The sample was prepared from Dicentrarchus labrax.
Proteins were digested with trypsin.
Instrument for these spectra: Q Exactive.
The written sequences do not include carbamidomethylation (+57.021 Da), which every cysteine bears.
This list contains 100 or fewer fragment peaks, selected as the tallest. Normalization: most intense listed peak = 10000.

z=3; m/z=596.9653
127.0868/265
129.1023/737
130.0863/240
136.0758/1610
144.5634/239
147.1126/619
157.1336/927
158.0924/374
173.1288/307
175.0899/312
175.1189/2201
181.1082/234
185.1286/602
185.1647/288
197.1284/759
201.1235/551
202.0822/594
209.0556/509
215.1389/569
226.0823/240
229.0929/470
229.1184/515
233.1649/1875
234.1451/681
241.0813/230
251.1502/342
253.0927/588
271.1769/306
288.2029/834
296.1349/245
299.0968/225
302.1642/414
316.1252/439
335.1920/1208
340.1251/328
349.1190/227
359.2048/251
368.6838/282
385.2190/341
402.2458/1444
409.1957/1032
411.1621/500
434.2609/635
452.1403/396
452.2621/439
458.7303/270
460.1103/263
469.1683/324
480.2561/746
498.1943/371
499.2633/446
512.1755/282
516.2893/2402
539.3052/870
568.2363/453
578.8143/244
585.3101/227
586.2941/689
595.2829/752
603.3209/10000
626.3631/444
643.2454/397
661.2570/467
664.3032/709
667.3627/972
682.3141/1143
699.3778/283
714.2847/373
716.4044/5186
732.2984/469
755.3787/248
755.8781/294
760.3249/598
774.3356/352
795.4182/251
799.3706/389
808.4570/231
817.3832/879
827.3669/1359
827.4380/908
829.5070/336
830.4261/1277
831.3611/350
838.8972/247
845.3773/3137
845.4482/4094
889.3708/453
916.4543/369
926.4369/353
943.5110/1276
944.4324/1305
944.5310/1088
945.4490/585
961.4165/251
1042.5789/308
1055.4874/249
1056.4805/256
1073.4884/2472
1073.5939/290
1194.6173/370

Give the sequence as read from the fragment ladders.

The neutral mass is 1787.874 Da for the 3+ precursor at m/z 596.9653.

y series from the C-terminal end, starting value H2O + H+ (19.018):
y1 175.1189: +156.1011 = R
y2 288.2029: +113.0840 = L/I
y3 402.2458: +114.0429 = N
y4 516.2893: +114.0435 = N
y5 603.3209: +87.0316 = S
y6 716.4044: +113.0835 = L/I
y7 845.4482: +129.0438 = E
y? 1194.6173: +349.1691 = an unassigned stretch
From the last y ion to the intact peptide (MH+): 594.26 = an unassigned stretch

b series, N-terminal residue first, counted from a proton (1.007):
b2 185.1286: +184.1213 = a gap that may be A + L/I (this step gives no order)
b? 480.2561: +295.1275 = an unassigned stretch
b? 595.2829: +115.0268 = D
b? 682.3141: +87.0312 = S
b? 845.3773: +163.0632 = Y
b? 1073.4884: +228.1111 = a gap that may be D + L/I, or E + V, or M + P (this step gives no order)

Given the precursor mass, the b ion at 845.3773 and the y ion at 845.4482 break bonds that are 99.06 apart: V

Combined: [gap 184.1213][gap 295.1275]DSYVELSNNLR. These steps give only the mass of each gap. Any L could be I.

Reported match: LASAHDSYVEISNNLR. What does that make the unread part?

LA accounts for the 184.1213 gap (calc. 184.121).
SAH accounts for the 295.1275 gap (calc. 295.128).
The whole peptide comes to 1787.880 Da, against 1787.874 measured.

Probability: 99%
Annotated peaks:
175.1189  y1
288.2029  y2
402.2458  y3
516.2893  y4
603.3209  y5
302.1642  y5++
716.4044  y6
845.4482  y7
1194.6173  y10
185.1286  b2
480.2561  b5
595.2829  b6
682.3141  b7
845.3773  b8
1073.4884  b10
158.0924  y1-NH3
271.1769  y2-NH3
385.2190  y3-NH3
499.2633  y4-NH3
585.3101  y5-H2O
586.2941  y5-NH3
699.3778  y6-NH3
827.4380  y7-H2O
664.3032  b7-H2O
827.3669  b8-H2O
926.4369  b9-H2O
1055.4874  b10-H2O
799.3706  b15-NH3++
157.1336  a2
452.2621  a5
817.3832  a8
173.1288  int. IS-CO
201.1235  int. IS
202.0822  int. SN
229.0929  int. NN
229.1184  int. VE
253.0927  int. HD
296.1349  int. SAH
316.1252  int. SNN
340.1251  int. HDS
411.1621  int. SAHD
136.0758  Y immonium